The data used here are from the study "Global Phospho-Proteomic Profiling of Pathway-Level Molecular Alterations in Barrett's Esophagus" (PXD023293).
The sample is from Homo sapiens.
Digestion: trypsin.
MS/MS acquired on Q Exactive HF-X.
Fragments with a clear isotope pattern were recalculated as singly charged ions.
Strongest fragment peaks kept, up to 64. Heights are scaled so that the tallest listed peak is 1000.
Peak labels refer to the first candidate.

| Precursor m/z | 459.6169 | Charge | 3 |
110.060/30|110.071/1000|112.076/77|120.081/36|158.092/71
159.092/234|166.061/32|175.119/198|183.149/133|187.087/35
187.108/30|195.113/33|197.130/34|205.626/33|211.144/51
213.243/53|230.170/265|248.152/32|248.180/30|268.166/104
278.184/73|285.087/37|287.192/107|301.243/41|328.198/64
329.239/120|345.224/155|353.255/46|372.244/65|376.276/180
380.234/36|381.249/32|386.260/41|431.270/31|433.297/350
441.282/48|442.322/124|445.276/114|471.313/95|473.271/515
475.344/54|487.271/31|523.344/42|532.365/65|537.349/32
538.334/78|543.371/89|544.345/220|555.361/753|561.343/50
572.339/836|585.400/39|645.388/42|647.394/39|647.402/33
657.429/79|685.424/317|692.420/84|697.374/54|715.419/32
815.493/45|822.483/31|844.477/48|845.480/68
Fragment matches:
175.12,y_1
345.22,y_3
555.36,y_5
278.18,y_5++
692.42,y_6
287.19,b_1
473.27,b_2
572.34,b_3
685.42,b_4
822.48,b_5
158.09,y_1-NH3
328.20,y_3-NH3
441.28,y_4-NH3
538.33,y_5-NH3
445.28,a_2
544.35,a_3
657.43,a_4
183.15,internal PL-CO
211.14,internal PL
268.17,internal PLG
381.25,internal PLGL
110.07,imm(H)
159.09,imm(W)
230.17,tag ion
Sequence: [TMT6plex]-GWVIHPLGLR 99%
Formula: C63[13C]4H106N17[15N]O13
Theoretical neutral mass: 1375.8291 Da
Precursor error: -0.2 ppm
Intensity explained: 70%
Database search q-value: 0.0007
Protein match: Band 3 anion transport protein (SLC4A1, P02730)
Protein positions: 647-656
Precursor neutral mass: 1375.829 Da
Order not shown by the fragments: P6-L7, G8-L9